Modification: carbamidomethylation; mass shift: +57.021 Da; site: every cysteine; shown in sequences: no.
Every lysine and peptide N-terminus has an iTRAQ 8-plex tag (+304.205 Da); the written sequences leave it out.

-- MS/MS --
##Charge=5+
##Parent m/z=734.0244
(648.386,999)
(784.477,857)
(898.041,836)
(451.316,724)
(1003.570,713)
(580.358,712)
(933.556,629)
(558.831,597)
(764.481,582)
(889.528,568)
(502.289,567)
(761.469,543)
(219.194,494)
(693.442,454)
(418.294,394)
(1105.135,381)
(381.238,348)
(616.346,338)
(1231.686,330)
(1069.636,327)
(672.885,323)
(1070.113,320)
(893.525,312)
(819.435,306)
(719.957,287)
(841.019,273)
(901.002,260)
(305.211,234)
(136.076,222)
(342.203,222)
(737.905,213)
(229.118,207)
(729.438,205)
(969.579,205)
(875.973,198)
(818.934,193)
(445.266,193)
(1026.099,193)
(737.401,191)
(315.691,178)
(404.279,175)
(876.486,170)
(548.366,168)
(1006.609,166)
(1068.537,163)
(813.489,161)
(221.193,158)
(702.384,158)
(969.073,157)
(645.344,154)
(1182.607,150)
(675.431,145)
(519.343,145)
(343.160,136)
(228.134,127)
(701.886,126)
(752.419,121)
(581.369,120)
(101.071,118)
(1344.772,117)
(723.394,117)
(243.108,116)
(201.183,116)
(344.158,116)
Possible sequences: {"LTELQNIDLLASNAANIEKLEALEK": 0.99}
Elemental formula: C141[13C]21H277N40[15N]3O51
Calculated mass: 3665.1019 Da
Mass error: -4.4 ppm
Cleavages seen: 22 of 24
From protein: Uncharacterized protein (PHATRDRAFT_45204, B7FWU1)
Species: Phaeodactylum tricornutum
Fragment annotation: {"b(3)": 648.386, "y(8)^2": 784.477, "y(10)^2": 898.041, "y(1)": 451.316, "b(6)": 1003.570, "y(2)": 580.358, "y(11)^2": 933.556, "y(4)": 764.481, "b(5)": 889.528, "b(4)": 761.469, "y(3)": 693.442, "b(1)": 418.294, "y(15)^2": 1105.135, "b(8)": 1231.686, "y(5)": 893.525, "y(7)^2": 719.957, "y(9)^2": 841.019, "intact tag": 305.211, "int IDL": 342.203, "int ID": 229.118, "y(12)^2+i": 969.579, "y(13)^2": 1026.099, "y(6)": 1006.609, "y(12)^2": 969.073, "y(3)-18": 675.431, "b(2)": 519.343, "int NID": 343.160, "int NI": 228.134, "immonium Q": 101.071, "b(9)": 1344.772, "int QN": 243.108, "int ASNA": 344.158}

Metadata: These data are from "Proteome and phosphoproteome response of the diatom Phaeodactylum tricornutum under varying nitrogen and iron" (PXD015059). The sample comes from Phaeodactylum tricornutum. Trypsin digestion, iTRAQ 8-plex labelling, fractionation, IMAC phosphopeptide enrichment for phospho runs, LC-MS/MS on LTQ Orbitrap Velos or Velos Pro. Experimental condition: material: cells. Protease used: trypsin. Spectra were acquired on LTQ Orbitrap Velos.